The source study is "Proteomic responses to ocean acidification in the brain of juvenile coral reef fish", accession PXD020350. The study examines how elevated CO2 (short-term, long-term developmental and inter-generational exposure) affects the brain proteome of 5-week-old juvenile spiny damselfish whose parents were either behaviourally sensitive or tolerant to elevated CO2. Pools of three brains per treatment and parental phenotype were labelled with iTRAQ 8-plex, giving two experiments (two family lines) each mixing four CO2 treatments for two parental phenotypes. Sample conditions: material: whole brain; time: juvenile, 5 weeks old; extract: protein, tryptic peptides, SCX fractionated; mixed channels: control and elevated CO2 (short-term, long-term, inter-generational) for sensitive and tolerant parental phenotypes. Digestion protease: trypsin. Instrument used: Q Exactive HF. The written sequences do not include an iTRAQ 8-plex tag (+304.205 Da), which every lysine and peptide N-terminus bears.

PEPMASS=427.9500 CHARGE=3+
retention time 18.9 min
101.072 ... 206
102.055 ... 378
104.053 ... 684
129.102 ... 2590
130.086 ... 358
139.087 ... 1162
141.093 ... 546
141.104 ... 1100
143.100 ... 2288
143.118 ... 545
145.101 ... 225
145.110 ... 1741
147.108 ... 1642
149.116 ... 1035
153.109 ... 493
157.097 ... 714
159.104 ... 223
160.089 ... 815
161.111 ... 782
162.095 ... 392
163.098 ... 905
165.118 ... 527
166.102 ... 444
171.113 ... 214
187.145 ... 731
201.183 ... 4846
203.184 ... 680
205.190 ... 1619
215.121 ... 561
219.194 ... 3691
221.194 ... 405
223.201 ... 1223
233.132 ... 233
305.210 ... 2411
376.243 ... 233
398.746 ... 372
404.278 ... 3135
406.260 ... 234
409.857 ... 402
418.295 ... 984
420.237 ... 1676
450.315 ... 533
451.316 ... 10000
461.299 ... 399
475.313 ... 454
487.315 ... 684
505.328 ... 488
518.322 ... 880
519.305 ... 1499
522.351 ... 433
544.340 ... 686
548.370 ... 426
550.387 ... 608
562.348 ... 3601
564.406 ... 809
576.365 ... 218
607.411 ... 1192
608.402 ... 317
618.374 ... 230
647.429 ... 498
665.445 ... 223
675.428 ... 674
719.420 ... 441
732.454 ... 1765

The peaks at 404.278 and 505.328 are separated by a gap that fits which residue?
The gap amounts to 101.050; the matching residue is threonine (T) at residue mass 101.048.

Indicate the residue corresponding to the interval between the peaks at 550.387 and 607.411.
The spacing comes out at 57.024. That corresponds to glycine (G), residue mass 57.021.

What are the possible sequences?
VTGLGVK (0.99)

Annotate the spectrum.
[(305.210, "cleaved tag"), (404.278, "b1"), (451.316, "y1"), (487.315, "b2-H2O"), (505.328, "b2"), (544.340, "b3-H2O"), (550.387, "y2"), (562.348, "b3"), (607.411, "y3"), (675.428, "b4"), (732.454, "b5")]

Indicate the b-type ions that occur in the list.
b1, b2, b3, b4 and b5.

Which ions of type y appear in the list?
y1, y2 and y3.